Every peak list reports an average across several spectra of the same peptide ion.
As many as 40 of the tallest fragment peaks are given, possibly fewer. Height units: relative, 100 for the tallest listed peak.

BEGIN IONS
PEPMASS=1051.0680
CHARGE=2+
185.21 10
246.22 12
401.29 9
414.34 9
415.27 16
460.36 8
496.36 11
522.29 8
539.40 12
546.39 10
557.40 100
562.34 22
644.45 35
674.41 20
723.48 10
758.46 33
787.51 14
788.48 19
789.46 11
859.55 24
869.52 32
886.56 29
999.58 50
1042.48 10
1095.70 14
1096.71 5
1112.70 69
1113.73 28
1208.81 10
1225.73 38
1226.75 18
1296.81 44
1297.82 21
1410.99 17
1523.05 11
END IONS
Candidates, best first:
1. QYASEILAILLQNSPANQK, probability 99%
Monoisotopic mass: 2100.1215 Da; Explained intensity: 86%; Bonds covered: 10 of 18; Order not fixed by the main ion series: Q1-E5, A16-K19
Peak annotations: 460.36 y4, 557.40 y5 +P, 644.45 y6 +S, 758.46 y7 +N, 886.56 y8 +Q, 999.58 y9 +L, 1112.70 y10 +L, 1225.73 y11 +I, 1296.81 y12 +A, 1523.05 y14 +IL, 539.40 y5-H2O, 869.52 y8-NH3, 1095.70 y10-NH3, 1208.81 y11-NH3, 562.34 b5-NH3, 674.41 b6-H2O, 787.51 b7-H2O, 788.48 b7-NH3, 859.55 b8-NH3, 1042.48 p-H2O++, 789.46 b7-NH3 iso1, 1096.71 y10-NH3 iso1, 1113.73 y10 iso1, 1226.75 y11 iso1, 1297.82 y12 iso1

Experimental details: The biological source of the sample is Zea mays. MS/MS fragmentation: HCD. Expect fragment mass errors of up to 0.5 m/z.